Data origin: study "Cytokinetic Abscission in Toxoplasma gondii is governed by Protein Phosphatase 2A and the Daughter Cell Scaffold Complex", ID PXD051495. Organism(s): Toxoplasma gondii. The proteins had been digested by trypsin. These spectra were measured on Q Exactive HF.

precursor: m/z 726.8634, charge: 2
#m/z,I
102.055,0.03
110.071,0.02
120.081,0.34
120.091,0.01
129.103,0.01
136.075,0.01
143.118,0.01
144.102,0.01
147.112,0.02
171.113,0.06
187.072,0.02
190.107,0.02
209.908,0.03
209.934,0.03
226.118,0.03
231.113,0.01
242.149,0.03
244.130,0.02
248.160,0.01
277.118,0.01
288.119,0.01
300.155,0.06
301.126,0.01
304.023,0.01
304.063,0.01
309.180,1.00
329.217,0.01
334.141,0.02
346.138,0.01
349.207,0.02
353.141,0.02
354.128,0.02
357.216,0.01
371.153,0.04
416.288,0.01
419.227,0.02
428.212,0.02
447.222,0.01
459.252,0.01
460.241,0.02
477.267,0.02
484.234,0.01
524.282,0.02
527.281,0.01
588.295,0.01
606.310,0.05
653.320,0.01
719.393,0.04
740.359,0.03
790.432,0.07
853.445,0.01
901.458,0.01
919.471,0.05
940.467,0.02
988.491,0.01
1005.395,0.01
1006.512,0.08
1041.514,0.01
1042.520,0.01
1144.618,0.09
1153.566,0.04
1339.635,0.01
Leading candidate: LGEFSEAIEQTTK
Probability correct: 99%
Next best: none
Mods: none; Intensity explained: 39%; Bond coverage: 12 of 12; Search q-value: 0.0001; Source protein: peptidylprolyl isomerase (TGME49_283850, S8F548); Position in protein: 230-242; Measured neutral mass: 1451.712 Da
Fragment ions: 120.081 [immonium F], 1006.512 [y9], 790.432 [y7], 300.155 [b3], 171.113 [b2], 606.310 [y5], 919.471 [y8], 1153.566 [y10], 719.393 [y6], 102.055 [immonium E], 349.207 [y3], 334.141 [internal GEF], 477.267 [y4], 147.112 [y1], 460.241 [y8 2+], 419.227 [a4], 248.160 [y2], 988.491 [y9-H2O], 588.295 [y5-H2O], 1339.635 [y12], 288.119 [internal SEA], 447.222 [b4], 459.252 [y4-H2O], 129.103 [y1-H2O], 143.118 [a2], 901.458 [y8-H2O]